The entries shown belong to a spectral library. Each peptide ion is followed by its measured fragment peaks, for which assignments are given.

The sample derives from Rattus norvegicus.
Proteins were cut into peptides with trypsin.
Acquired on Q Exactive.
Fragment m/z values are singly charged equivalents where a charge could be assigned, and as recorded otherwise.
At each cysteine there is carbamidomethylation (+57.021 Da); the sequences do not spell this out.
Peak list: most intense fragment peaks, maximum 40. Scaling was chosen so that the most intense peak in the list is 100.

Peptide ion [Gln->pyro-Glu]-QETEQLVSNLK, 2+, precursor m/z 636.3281
89.060	21%
101.071	23% = Q immonium
102.055	41% = E immonium
110.071	27%
120.081	79%
129.102	39% = y1-H2O
130.087	19% = y1-NH3
133.086	29%
136.075	34%
143.117	24%
147.112	45% = y1
155.081	14%
171.112	24%
175.118	15%
197.128	13%
202.082	29% = internal SN
203.101	12% = internal ET-CO
213.086	21% = a2
231.096	44% = internal ET
240.096	17% = internal EQ-H2O
241.081	19% = b2
258.107	16% = internal EQ
260.195	17% = y2
301.147	15% = internal VSN
324.118	23% = b3-H2O
342.129	31% = b3
359.156	26% = internal TEQ
374.237	13% = y3
453.160	29% = b4-H2O
461.271	100% = y4
471.170	22% = b4
477.279	27%
560.338	67% = y5
606.304	15%
638.371	16%
673.418	44% = y6
784.451	20% = y7-NH3
801.480	19% = y7
838.484	14%
935.527	26%
Conf.: 0.99

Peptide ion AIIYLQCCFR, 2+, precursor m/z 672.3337
101.071	17% = Q immonium
102.055	8%
110.071	28%
120.081	15% = F immonium
129.102	14%
130.065	6%
130.085	7%
136.076	100% = Y immonium
147.112	16%
156.076	19%
157.133	69% = a2
158.092	7% = y1-NH3
175.119	21% = y1
183.149	17%
185.128	60% = b2
185.164	8%
193.098	9%
199.180	8% = internal II-CO
201.123	13%
227.175	8% = internal II
235.118	13%
249.159	32% = internal IY-CO
253.128	32%
253.190	10%
277.154	20% = internal IY
298.212	28% = b3
305.160	6% = y2-NH3
348.189	8%
357.285	6%
465.193	7% = y3-NH3
482.218	7% = y3
642.249	22% = y4
663.303	6%
770.302	53% = y5
854.387	8%
883.387	58% = y6
966.601	6%
1046.453	84% = y7
1159.531	38% = y8
1177.615	6%
Conf.: 0.99